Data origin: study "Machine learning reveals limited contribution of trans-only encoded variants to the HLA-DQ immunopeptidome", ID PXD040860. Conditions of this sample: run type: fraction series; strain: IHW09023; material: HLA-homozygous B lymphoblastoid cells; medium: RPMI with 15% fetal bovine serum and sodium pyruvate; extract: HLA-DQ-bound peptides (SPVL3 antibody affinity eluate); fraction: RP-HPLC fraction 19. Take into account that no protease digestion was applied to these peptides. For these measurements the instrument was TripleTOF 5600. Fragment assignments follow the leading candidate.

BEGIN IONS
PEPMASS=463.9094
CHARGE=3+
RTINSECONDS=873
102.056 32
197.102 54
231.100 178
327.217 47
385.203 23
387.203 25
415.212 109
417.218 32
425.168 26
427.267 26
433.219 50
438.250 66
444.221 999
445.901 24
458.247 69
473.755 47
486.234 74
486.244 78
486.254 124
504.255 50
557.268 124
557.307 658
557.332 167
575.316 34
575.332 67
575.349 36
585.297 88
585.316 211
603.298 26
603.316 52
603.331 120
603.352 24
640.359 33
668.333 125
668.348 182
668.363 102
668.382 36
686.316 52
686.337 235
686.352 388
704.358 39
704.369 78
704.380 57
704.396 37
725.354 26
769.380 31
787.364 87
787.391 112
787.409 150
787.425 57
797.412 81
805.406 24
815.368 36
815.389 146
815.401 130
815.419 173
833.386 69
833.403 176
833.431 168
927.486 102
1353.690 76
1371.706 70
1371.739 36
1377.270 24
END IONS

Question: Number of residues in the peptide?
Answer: Length: 12 residues.

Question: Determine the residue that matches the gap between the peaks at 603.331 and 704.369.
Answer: Gap: 101.038 | Match: threonine (T) | Residue mass: 101.048

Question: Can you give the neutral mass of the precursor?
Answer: (m/z − 1.00728) × 3 = 1388.706 Da.

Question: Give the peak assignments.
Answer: a1 = 102.056, y2 = 231.100, int. RAV = 327.217, y7-H2O++ = 385.203, y3 = 387.203, b3-H2O = 415.212, b7++ = 417.218, b3 = 433.219, y4 = 444.221, precursor-NH3+++ = 458.247, b8++ = 473.755, b4-H2O = 486.244, b4 = 504.255, y5 = 557.307, a5 = 575.332, b5-H2O = 585.316, b5 = 603.331, y6-H2O = 668.333, y6 = 686.352, b6 = 704.369, y7-H2O = 769.380, y7 = 787.391, b7-H2O = 815.401, b7 = 833.403

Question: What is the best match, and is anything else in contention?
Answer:
1) EFRAVTELGRPD - high

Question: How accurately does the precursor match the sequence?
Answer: Since the calculated m/z is 463.9089, the error works out to +1.1 ppm.

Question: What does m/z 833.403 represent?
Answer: m/z 833.403 represents b7, namely the first 7 residues (EFRAVTE), charge 1+.

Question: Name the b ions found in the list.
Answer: b3, b4, b5, b6, b7 and b8.

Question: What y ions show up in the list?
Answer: y2, y3, y4, y5, y6 and y7.